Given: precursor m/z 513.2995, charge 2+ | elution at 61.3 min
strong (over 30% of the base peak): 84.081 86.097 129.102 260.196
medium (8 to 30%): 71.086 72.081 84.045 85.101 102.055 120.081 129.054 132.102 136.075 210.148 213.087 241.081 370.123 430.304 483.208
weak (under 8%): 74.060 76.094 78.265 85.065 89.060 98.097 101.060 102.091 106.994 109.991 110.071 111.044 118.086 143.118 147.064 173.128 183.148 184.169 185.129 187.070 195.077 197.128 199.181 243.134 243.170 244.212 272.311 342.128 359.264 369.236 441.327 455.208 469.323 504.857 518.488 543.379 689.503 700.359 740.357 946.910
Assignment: (pyro)-QEELIAVKL
Assignment confidence: 99%
Mods: cyclisation to pyroglutamate on the N-terminus; Elemental formula: C47H80N10O15; Share of listed intensity explained: 54%; Bonds covered: 7 of 8; From protein: Ecotropic viral integration site 5 protein homolog (EVI5, O60447); Location: 508-516; Protein's organism: Homo sapiens; Residues whose order the peaks leave open: Q1-E2
Matched peaks:
132.102	y1+
260.196	y2+
359.264	y3+
430.304	y4+
241.081	b2+
370.123	b3+
483.208	b4+
243.170	y2-NH3+
84.045	a1+
213.087	a2+
342.128	a3+
185.129	internal IA
243.134	internal EL
72.081	immonium V
84.081	immonium K-NH3
86.097	immonium L/I
102.055	immonium E

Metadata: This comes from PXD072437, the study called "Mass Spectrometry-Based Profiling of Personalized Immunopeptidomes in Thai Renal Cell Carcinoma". Organism of origin: Homo sapiens. No protease digestion was performed before the peptides were measured. The mass spectrometer used for acquisition was Q Exactive HF.